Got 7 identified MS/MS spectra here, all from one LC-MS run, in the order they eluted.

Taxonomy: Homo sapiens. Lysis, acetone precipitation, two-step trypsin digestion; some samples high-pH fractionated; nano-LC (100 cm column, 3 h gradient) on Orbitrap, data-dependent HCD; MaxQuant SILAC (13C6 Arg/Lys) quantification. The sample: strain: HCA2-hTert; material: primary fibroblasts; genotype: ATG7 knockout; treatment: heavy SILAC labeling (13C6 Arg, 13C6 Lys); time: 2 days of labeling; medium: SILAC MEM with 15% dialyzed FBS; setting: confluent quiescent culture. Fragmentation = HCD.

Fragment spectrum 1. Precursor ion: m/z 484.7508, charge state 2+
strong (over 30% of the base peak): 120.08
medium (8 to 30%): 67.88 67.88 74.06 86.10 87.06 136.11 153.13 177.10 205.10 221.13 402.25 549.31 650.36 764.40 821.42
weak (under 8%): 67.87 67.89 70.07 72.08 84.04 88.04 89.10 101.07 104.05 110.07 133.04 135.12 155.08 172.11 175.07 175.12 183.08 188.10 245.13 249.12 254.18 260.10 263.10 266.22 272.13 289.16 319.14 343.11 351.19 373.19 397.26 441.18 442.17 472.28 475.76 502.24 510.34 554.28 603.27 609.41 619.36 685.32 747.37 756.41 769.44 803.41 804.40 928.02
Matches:
- FGNTFLNR (firm, 99%)
Marked peaks: 74.06 [imm T]; 86.10 [imm L/I]; 87.06 [imm N]; 120.08 [imm F]; 175.12 [y1]; 177.10 [a2]; 205.10 [b2]; 221.13 [internal-TF-CO]; 249.12 [internal-TF]; 272.13 [y2-NH3]; 289.16 [y2]; 319.14 [b3]; 402.25 [y3]; 549.31 [y4]; 650.36 [y5]; 747.37 [y6-NH3]; 764.40 [y6]; 803.41 [y7-H2O]; 804.40 [y7-NH3]; 821.42 [y7]

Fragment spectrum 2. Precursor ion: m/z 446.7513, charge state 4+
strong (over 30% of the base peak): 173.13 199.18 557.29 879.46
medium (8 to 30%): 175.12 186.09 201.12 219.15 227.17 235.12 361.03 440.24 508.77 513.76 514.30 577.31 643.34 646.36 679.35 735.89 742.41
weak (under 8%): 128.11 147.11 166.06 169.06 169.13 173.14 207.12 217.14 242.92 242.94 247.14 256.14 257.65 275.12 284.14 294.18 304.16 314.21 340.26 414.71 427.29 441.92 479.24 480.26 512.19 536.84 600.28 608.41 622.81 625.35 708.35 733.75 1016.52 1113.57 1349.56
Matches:
- SLIILMPHHVEPLER (firm, 99%)
Marked peaks: 173.13 [a2]; 175.12 [y1]; 199.18 [internal-LI-CO]; 201.12 [b2]; 207.12 [internal-PH-CO]; 227.17 [internal-LI]; 235.12 [internal-PH]; 257.65 [y4²⁺]; 275.12 [internal-HH]; 304.16 [y2]; 314.21 [b3]; 340.26 [internal-LII]; 427.29 [b4]; 440.24 [y7²⁺]; 479.24 [internal-LMPH]; 508.77 [y8²⁺]; 514.30 [y4]; 557.29 [y9²⁺]; 600.28 [internal-PHHVE]; 622.81 [y10²⁺]; 643.34 [y5]; 679.35 [y11²⁺]; 735.89 [y12²⁺]; 742.41 [y6]; 879.46 [y7]; 1016.52 [y8]; 1113.57 [y9]

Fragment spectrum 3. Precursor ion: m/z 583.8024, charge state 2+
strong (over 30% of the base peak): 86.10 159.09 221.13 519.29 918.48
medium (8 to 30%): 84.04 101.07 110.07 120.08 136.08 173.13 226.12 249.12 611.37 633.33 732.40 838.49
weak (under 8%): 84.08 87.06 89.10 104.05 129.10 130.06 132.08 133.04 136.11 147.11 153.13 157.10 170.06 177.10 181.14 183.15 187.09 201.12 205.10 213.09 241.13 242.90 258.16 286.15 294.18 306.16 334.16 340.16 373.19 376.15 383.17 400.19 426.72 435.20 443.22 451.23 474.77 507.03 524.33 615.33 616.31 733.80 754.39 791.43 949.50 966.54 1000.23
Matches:
- TFWVNPQFK (firm, 99%)
Marked peaks: 84.04 [imm Q-NH3]; 84.08 [imm K-NH3]; 87.06 [imm N]; 101.07 [imm Q]; 120.08 [imm F]; 129.10 [y1-H2O]; 147.11 [y1]; 159.09 [imm W]; 221.13 [a2]; 226.12 [internal-PQ]; 249.12 [b2]; 258.16 [internal-WV-CO]; 286.15 [internal-WV]; 294.18 [y2]; 306.16 [internal-FW-CO]; 334.16 [internal-FW]; 340.16 [internal-NPQ]; 373.19 [internal-PQF]; 400.19 [internal-WVN]; 435.20 [b3]; 451.23 [y7-NH3²⁺]; 519.29 [y4]; 616.31 [y5-NH3]; 633.33 [y5]; 732.40 [y6]; 918.48 [y7]

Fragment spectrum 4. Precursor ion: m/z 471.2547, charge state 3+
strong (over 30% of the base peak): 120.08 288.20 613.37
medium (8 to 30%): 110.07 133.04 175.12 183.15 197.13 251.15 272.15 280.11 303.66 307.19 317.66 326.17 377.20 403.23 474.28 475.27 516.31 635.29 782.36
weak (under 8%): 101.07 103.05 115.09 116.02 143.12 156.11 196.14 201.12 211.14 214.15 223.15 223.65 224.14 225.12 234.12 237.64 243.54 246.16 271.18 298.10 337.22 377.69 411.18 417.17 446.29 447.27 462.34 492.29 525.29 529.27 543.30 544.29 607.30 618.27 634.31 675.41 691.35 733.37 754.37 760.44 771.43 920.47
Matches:
- QLLHC[Carbamidomethyl]FPLDIR (firm, 99%)
Marked peaks: 101.07 [a1]; 110.07 [imm H]; 120.08 [imm F]; 133.04 [imm C(cam)]; 175.12 [y1]; 183.15 [internal-PL-CO]; 211.14 [internal-PL]; 214.15 [a2]; 223.15 [internal-LH-CO]; 224.14 [b2-H2O]; 225.12 [b2-NH3]; 237.64 [b4-H2O²⁺]; 251.15 [internal-LH]; 271.18 [y2-NH3]; 288.20 [y2]; 298.10 [internal-HC[Carbamidomethyl]]; 307.19 [y5²⁺]; 317.66 [b5-H2O²⁺]; 326.17 [internal-PLD]; 337.22 [b3-H2O]; 403.23 [y3]; 411.18 [internal-LHC[Carbamidomethyl]]; 474.28 [b4-H2O]; 475.27 [b4-NH3]; 492.29 [b4]; 516.31 [y4]; 529.27 [y8²⁺]; 613.37 [y5]; 634.31 [b5-H2O]; 635.29 [b5-NH3]; 760.44 [y6]; 782.36 [b6-NH3]; 920.47 [y7]

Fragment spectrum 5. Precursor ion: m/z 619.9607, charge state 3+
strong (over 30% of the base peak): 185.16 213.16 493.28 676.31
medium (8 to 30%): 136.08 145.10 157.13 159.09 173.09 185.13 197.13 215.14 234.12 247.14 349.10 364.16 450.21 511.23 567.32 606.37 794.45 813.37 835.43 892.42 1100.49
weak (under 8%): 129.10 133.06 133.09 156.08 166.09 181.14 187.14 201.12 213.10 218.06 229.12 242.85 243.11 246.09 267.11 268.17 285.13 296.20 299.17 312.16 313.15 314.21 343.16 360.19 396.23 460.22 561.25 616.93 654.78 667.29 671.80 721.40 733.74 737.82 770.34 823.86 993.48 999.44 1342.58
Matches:
- VLTAMNQTWHPEHFF (firm, 99%)
Marked peaks: 159.09 [imm W]; 166.09 [y1]; 185.16 [a2]; 213.16 [b2]; 296.20 [b3-H2O]; 313.15 [y2]; 314.21 [b3]; 364.16 [internal-HPE]; 450.21 [y3]; 511.23 [internal-PEHF]; 561.25 [y4-H2O]; 671.80 [y10²⁺]; 676.31 [y5]; 813.37 [y6]; 999.44 [y7]; 1100.49 [y8]; 1342.58 [y10]

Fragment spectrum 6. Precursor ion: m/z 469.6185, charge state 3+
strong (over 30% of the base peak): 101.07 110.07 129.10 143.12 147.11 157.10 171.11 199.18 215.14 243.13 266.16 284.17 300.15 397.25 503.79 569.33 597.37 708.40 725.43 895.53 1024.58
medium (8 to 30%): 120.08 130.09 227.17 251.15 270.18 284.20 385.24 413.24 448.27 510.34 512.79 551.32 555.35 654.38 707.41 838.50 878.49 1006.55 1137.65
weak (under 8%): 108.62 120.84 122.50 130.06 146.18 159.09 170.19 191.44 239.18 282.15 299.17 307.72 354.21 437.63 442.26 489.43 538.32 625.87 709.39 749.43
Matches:
- VGILEGLQSILHK (firm, 99%)
Marked peaks: 101.07 [imm Q]; 110.07 [imm H]; 129.10 [a2]; 130.09 [y1-NH3]; 143.12 [internal-GI-CO]; 147.11 [y1]; 157.10 [b2]; 171.11 [internal-GI]; 199.18 [internal-IL-CO]; 215.14 [internal-LE-CO]; 227.17 [internal-IL]; 243.13 [internal-LE]; 251.15 [internal-LH]; 266.16 [y2-H2O]; 270.18 [b3]; 282.15 [internal-LEG-H2O]; 284.17 [y2]; 284.20 [internal-GIL]; 299.17 [internal-GLQ]; 300.15 [internal-LEG]; 354.21 [y6-H2O²⁺]; 397.25 [y3]; 413.24 [internal-GILE]; 448.27 [y8²⁺]; 503.79 [y9-H2O²⁺]; 510.34 [y4]; 512.79 [y9²⁺]; 551.32 [b6-H2O]; 569.33 [b6]; 597.37 [y5]; 625.87 [y11²⁺]; 654.38 [y12²⁺]; 707.41 [y6-H2O]; 708.40 [y6-NH3]; 725.43 [y6]; 838.50 [y7]; 895.53 [y8]; 1006.55 [y9-H2O]; 1024.58 [y9]; 1137.65 [y10]

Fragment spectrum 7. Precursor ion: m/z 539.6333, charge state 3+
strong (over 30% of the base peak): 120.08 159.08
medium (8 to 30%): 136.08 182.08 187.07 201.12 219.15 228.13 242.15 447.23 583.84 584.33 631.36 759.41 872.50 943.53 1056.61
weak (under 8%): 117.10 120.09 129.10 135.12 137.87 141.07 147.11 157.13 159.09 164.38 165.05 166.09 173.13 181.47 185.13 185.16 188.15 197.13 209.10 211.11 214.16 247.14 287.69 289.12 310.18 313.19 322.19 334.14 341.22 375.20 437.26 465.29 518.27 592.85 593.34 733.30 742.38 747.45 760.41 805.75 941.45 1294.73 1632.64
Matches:
- DAFVQLALQLAHYK (firm, 99%)
Marked peaks: 120.08 [imm F]; 129.10 [y1-H2O]; 136.08 [imm Y]; 147.11 [y1]; 157.13 [internal-LA-CO]; 159.08 [a2]; 185.13 [internal-LA]; 187.07 [b2]; 214.16 [internal-QL-CO]; 219.15 [internal-FV-CO]; 228.13 [internal-VQ]; 242.15 [internal-QL]; 247.14 [internal-FV]; 310.18 [y2]; 313.19 [internal-QLA]; 322.19 [internal-LAH]; 334.14 [b3]; 341.22 [internal-VQL]; 375.20 [internal-FVQ]; 447.23 [y3]; 518.27 [y4]; 584.33 [y10-NH3²⁺]; 592.85 [y10²⁺]; 631.36 [y5]; 742.38 [y6-NH3]; 759.41 [y6]; 872.50 [y7]; 943.53 [y8]; 1056.61 [y9]